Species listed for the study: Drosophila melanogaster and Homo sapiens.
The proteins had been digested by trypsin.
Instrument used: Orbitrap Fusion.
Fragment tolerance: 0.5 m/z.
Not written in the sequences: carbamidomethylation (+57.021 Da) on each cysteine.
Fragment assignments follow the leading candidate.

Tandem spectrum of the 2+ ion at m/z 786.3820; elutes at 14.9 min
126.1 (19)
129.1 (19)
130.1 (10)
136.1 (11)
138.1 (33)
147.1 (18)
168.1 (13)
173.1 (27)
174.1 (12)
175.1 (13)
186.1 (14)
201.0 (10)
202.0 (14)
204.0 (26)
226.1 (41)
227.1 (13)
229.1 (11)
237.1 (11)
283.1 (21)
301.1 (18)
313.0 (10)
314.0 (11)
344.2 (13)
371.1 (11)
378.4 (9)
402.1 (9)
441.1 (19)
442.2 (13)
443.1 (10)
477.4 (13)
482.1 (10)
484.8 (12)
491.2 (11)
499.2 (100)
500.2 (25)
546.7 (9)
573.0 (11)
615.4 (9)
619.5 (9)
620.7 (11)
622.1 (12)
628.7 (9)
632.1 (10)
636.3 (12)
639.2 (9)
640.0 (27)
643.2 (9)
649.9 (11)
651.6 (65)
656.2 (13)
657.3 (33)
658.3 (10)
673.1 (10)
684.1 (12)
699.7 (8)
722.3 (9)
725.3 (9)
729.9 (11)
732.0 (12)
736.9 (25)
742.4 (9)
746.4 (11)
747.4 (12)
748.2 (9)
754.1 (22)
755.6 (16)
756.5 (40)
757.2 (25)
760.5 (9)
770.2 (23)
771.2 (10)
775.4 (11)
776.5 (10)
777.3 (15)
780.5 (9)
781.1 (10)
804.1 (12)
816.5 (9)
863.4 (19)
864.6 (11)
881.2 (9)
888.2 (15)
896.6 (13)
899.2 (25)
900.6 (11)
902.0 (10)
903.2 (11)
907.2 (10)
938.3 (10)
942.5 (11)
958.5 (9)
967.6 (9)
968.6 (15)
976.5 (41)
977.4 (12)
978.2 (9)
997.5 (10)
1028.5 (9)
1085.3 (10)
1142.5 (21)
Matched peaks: 499.2 y(5) | 657.3 y(7) | 500.2 y(5) M+1 | 283.1 b(3)-H2O | 1142.5 y(11) | 301.1 b(3) | 147.1 y(1) | 777.3 p-H2O^2+ | 202.0 b(2) | 656.2 b(6)-NH3 | 658.3 y(7) M+1 | 201.0 y(2)-NH3 | 673.1 b(6) | 402.1 y(4) or a(4) | 1028.5 y(10)
Sequence: NSVENEEIGTPPSAK
Posterior probability: 99%
Mods: none | Formula: C65H106N18O27 | Precursor mass error: +1.3 ppm | Backbone bonds with an ion: 8 of 14 | Neutral mass: 1570.749 Da